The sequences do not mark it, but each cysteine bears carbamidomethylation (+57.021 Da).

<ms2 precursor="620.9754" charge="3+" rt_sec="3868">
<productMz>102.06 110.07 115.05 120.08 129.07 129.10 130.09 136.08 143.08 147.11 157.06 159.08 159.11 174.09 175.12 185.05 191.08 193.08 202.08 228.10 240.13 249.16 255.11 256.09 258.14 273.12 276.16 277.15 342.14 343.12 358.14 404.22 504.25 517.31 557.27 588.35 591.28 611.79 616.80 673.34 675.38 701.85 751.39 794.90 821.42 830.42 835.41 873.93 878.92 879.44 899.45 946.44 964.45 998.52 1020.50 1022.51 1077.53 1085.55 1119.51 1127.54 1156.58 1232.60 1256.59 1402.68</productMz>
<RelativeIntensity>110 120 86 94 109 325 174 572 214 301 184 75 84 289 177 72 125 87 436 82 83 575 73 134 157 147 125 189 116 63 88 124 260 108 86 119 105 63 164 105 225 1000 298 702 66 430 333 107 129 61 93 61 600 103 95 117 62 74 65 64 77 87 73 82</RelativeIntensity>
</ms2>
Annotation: y1 at 147.11 | y2 at 276.16 | y4 at 504.25 | y5 at 591.28 | y9 at 1119.51 | y10 at 1232.60 | y10++ at 616.80 | y11++ at 673.34 | y12 at 1402.68 | y12++ at 701.85 | y13++ at 751.39 | y14++ at 794.90 | y15++ at 830.42 | y16++ at 873.93 | b2 at 202.08 | b3 at 273.12 | y1-H2O at 129.10 | y1-NH3 at 130.09 | y2-H2O at 258.14 | y15-H2O++ at 821.42 | b2-NH3 at 185.05 | b3-H2O at 255.11 | b3-NH3 at 256.09 | b4-H2O at 342.14 | b4-NH3 at 343.12 | a2 at 174.09 | int(SA) at 159.08 | int(PME) at 358.14 | imm(E) at 102.06
Top hit: NSASVGIIQRDESPMEK
Probability correct: 99%
Modified residues: none
Formula: C76H129N23O29S
Calculated mass: 1859.9047 Da
Precursor error: -0.2 ppm
Intensity explained: 53%
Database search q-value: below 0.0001
Protein: Glycerol-3-phosphate acyltransferase 3 (Gpat3, Q8C0N2)
Order not fixed by the main ion series: Q9-E12, P14-M15

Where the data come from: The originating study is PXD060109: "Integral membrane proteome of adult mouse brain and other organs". Biological source: Mus musculus. The sample: genotype: wild type; material: intestine; extract: integral membrane fraction (carbonate-extracted); time: adult. Digestion was done with trypsin.